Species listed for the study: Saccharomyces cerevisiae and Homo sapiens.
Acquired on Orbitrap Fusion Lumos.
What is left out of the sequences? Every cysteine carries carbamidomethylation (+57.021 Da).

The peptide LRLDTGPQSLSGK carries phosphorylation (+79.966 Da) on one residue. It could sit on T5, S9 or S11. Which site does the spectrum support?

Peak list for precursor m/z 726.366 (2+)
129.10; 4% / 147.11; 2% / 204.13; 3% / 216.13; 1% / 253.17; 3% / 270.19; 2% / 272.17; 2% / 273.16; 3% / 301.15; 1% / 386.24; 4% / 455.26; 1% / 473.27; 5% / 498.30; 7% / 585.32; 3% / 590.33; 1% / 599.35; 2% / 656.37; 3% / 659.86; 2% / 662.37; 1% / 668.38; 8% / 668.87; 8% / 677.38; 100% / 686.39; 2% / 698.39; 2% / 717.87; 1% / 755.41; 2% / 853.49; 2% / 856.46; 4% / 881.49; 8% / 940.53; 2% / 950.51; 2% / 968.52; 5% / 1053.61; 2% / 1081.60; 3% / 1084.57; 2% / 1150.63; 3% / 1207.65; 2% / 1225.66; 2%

The ion evidence from b9 at 968.52 and b10 at 1081.60 matches a modified S11 and not a modification on S9. For b6 at 656.37, b8 at 881.49 and b9 at 968.52, S11 gives a match and placement on T5 gives none. Assigned site S11: LRLDTGPQSLS[+79.9663]GK.

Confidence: 0.99
Fragment matches: 147.11: y1, 204.13: y2, 270.19: b2, 498.30: b4, 599.35: b5, 656.37: b6, 881.49: b8, 968.52: b9, 1081.60: b10, 129.10: y1-H2O, 273.16: y3-H3PO4, 386.24: y4-H3PO4, 473.27: y5-H3PO4, 698.39: y7-H3PO4, 755.41: y8-H3PO4, 856.46: y9-H3PO4, 1084.57: y11-H3PO4, 253.17: b2-NH3, 950.51: b9-H2O, 1150.63: b11-H3PO4, 1207.65: b12-H3PO4, 853.49: a8, 940.53: a9, 1053.61: a10, 677.38: p-H3PO4++